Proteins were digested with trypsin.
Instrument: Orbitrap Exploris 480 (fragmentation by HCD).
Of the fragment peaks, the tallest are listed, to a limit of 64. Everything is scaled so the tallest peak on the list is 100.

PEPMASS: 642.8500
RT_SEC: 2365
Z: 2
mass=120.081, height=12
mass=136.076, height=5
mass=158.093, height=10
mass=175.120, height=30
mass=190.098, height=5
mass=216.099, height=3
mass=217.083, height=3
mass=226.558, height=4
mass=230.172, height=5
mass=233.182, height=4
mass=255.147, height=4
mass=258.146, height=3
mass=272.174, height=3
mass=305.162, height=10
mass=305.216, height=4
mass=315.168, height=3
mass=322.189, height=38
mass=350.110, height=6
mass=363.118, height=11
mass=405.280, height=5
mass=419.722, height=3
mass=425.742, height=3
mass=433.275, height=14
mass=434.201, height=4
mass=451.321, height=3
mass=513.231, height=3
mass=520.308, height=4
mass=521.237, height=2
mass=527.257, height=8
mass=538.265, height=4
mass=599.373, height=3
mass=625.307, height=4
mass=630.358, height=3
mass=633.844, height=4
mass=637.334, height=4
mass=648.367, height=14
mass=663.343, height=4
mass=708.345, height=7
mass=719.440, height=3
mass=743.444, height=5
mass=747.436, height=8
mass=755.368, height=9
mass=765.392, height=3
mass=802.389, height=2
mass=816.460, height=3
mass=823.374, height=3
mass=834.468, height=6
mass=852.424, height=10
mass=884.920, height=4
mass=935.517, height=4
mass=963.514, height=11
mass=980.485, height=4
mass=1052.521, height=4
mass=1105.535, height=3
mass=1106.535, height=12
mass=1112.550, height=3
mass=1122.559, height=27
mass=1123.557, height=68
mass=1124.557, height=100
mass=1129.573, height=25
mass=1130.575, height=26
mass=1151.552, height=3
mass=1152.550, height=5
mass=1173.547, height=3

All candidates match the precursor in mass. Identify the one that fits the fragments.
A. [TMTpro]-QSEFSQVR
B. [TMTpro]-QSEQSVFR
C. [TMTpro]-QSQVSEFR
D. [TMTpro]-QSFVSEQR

C; [TMTpro]-QSQVSEFR. Compare the matched b and y ions: 5 for A, 7 for B, 12 for C and 5 for D.

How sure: 0.99
Assignments:
immonium F: 120.081
y(1)-NH3: 158.093
y(1): 175.120
y(2)-NH3: 305.162
tag ion: 305.216
int(SQV): 315.168
y(2): 322.189
a(1): 405.280
b(1): 433.275
y(3)-NH3: 434.201
b(2): 520.308
y(4)-NH3: 521.237
y(4): 538.265
b(3)-H2O: 630.358
p-H2O^2: 633.844
y(5): 637.334
b(3): 648.367
a(4): 719.440
b(4): 747.436
y(6): 765.392
b(5)-H2O: 816.460
b(5): 834.468
y(7): 852.424
a(6): 935.517
b(6): 963.514